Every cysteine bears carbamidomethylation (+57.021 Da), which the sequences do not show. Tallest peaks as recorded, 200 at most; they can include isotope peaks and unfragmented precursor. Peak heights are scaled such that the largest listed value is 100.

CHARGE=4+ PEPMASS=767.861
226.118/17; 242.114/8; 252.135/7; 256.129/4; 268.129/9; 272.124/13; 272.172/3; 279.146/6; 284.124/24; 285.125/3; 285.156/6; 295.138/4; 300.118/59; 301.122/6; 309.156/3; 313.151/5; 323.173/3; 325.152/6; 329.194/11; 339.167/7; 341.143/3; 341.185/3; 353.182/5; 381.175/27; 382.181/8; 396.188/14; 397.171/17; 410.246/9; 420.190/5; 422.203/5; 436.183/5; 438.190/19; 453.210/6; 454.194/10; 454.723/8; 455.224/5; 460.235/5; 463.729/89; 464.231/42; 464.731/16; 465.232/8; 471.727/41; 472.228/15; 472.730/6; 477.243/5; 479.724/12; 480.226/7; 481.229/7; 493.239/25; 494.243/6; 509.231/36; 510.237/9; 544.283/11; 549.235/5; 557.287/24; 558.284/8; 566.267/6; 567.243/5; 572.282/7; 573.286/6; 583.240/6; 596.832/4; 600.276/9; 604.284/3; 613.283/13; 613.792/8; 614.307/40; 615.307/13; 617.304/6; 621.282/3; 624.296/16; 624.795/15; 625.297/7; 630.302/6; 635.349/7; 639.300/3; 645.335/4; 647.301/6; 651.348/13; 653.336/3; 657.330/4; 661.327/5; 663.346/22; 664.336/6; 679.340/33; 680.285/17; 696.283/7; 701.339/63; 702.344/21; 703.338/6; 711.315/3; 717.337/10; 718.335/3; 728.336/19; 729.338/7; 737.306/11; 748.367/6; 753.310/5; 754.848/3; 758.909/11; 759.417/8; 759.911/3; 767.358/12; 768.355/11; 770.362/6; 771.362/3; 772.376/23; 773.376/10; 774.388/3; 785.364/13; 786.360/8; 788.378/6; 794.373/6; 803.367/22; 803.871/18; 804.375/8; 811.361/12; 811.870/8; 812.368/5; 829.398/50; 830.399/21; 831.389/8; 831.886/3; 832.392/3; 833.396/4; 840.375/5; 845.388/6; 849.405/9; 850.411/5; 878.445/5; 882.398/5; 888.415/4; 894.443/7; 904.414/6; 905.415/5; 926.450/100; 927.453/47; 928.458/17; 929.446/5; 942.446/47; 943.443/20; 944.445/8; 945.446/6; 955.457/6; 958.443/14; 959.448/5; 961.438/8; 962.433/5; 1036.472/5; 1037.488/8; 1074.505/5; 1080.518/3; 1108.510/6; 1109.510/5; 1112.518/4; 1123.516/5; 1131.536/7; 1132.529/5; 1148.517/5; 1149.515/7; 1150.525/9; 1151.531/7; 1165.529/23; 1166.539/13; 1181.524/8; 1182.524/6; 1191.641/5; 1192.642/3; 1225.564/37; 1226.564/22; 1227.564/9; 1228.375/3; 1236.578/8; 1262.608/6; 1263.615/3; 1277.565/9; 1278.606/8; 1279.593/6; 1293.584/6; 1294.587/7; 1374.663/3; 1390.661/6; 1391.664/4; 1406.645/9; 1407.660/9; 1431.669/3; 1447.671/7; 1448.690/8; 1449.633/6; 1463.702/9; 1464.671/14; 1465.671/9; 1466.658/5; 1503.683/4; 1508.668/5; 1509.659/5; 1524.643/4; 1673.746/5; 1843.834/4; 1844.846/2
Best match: GLP(+15.99)GPP(+15.99)GAP(+15.99)GPQGFQGPPGEP(+15.99)GEPGASGPMGPR, probability 60%
Peak identities: 272.172 y2+; 329.194 y3+; 460.235 y4+; 557.287 y5+; 279.146 y5++; 614.307 y6+; 701.339 y7+; 772.376 y8+; 829.398 y9+; 926.450 y10+; 463.729 y10++; 1112.518 y12+; 1225.564 y13+; 613.283 y13++; 1508.668 y16+; 754.848 y16++; 803.367 y17++; 341.185 b4+; 679.340 b8+; 849.405 b10+; 1074.505 b12+; 1131.536 b13+; 1278.606 b14+; 1463.702 b16+; 1843.834 b20+; 454.723 y10-H2O++; 1037.488 y11-H2O+; 604.284 y13-H2O++; 794.373 y17-H2O++; 323.173 b4-H2O+; 661.327 b8-H2O+; 831.389 b10-H2O+; 651.348 a8+; 226.118 int. PQ; 242.114 int. P(+15.99)GA; 252.135 int. GPP; 268.129 int. P(+15.99)GP; 284.124 int. PGE; 300.118 int. GEP(+15.99); 309.156 int. GPPG; 313.151 int. PGAS; 325.152 int. GPP(+15.99)G; 339.167 int. PP(+15.99)GA; 341.143 int. GEPG; 381.175 int. P(+15.99)GPP(+15.99); 396.188 int. P(+15.99)GPQ; 397.171 int. PGEP(+15.99); 453.210 int. P(+15.99)GPQG; 454.194 int. PGEP(+15.99)G; 509.231 int. P(+15.99)GPP(+15.99)GA; 600.276 int. P(+15.99)GPQGF; 285.125 int. PGE iso1; 301.122 int. GEP(+15.99) iso1; 382.181 int. P(+15.99)GPP(+15.99) iso1; 455.224 y10-H2O++ iso1; 464.231 y10++ iso1; 464.731 y10++ iso2; 465.232 y10++ iso3; 510.237 int. P(+15.99)GPP(+15.99)GA iso1; 615.307 y6+ iso1; 702.344 y7+ iso1; 773.376 y8+ iso1; 803.871 y17++ iso1; 804.375 y17++ iso2; 830.399 y9+ iso1; 832.392 b10-H2O+ iso1; 850.411 b10+ iso1; 927.453 y10+ iso1; 928.458 y10+ iso2; 1226.564 y13+ iso1; 1227.564 y13+ iso2; 1509.659 y16+ iso1; 1844.846 b20+ iso1

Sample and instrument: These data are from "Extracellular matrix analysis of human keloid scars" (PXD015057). Sample organism: Homo sapiens. Recorded for this sample: material: dermis (de-epithelialized skin); extract: 4 M guanidine hydrochloride (integral ECM fraction). Enzyme: trypsin. MS/MS acquired on Q Exactive.